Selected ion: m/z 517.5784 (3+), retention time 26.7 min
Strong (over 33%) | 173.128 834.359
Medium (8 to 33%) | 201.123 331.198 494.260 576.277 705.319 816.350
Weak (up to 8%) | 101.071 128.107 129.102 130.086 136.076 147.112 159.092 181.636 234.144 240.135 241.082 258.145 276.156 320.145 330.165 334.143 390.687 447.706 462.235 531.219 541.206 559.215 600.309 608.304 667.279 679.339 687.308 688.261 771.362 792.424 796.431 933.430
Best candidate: HRDEEINYYPSK - 99%
Modifications: none | Formula: C68H99N19O23 | Precursor mass error: -1.8 ppm | Intensity explained: 17% | Backbone bonds with an ion: 7 of 11 | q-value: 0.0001 | Specificity: one end was not made by the enzyme | Order taken from the database: H1-E5
Ion assignments: y1-H2O = 129.102 | y1-NH3 = 130.086 | imm(Y) = 136.076 | y1 = 147.112 | y2 = 234.144 | b2-H2O = 276.156 | y3 = 331.198 | b5 2+ = 334.143 | b6 2+ = 390.687 | b7 2+ = 447.706 | y4 = 494.260 | b5 = 667.279 | y6 = 771.362

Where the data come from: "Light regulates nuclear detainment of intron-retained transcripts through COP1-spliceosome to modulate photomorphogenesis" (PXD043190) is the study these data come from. Species: Arabidopsis thaliana. Conditions of this sample: genotype: DCS1 overexpression (YFP tag); treatment: immunoprecipitation bait DCS1 (YFP tag). Digestion was done with trypsin. Mass spectrometer: Orbitrap Fusion. Fragmentation method: HCD.